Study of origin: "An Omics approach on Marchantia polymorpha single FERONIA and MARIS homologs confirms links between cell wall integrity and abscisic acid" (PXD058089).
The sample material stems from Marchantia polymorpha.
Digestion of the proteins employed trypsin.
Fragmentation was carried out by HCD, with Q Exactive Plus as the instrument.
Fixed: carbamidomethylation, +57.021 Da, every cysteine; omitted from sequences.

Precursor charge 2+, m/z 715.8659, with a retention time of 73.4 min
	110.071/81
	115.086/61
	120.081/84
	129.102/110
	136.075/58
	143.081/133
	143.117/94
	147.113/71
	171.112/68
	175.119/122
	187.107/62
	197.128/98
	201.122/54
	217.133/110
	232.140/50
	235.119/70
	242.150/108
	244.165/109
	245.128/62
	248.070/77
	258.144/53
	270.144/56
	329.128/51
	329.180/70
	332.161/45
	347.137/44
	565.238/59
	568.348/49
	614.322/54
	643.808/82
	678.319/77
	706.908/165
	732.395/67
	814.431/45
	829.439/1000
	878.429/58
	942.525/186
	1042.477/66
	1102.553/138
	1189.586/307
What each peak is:
175.119	y1+
829.439	y7+
942.525	y8+
1102.553	y9+
1189.586	y10+
143.081	b2+
242.150	b3+
329.180	b4+
115.086	a2+
143.117	internal AV-CO
171.112	internal AV
187.107	internal VS
248.070	internal SC
258.144	internal AVS
329.128	internal VSC-H2O
347.137	internal VSC
Call: AAVSCLPSVELER, 0.99
Modified residues: only the fixed ones; Elemental formula: C60H103N17O21S; Explained intensity: 59%; Bonds covered: 6 of 12